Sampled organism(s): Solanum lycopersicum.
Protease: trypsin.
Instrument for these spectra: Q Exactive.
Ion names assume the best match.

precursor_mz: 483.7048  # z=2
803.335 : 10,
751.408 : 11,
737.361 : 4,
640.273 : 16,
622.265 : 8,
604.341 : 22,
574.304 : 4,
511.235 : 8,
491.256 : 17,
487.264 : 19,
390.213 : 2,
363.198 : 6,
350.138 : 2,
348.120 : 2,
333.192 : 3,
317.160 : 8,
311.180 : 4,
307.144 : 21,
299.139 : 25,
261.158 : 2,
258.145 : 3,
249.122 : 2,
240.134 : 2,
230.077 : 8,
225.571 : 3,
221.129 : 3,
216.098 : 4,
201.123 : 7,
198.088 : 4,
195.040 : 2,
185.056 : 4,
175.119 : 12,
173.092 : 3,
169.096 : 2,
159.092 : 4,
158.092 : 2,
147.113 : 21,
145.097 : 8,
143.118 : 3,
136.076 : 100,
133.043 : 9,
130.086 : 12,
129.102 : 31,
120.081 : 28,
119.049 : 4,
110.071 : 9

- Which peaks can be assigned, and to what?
  147.113 is y1 +K; 307.144 is y2 +C[Carbamidomethyl]; 511.235 is y4 +GF; 640.273 is y5 +E; 803.335 is y6 +Y; 129.102 is y1-H2O; 130.086 is y1-NH3; 622.265 is y5-H2O; 299.139 is a2; 350.138 is int YEG; 120.081 is imm(F); 133.043 is imm(C(cam)); 136.076 is imm(Y)

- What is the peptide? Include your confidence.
  YYEGFC[Carbamidomethyl]K (99%)

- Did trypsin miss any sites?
  No site was missed.

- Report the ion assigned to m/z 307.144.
  Peak m/z 307.144 -> y2: the last 2 residues (CK), charge 1+.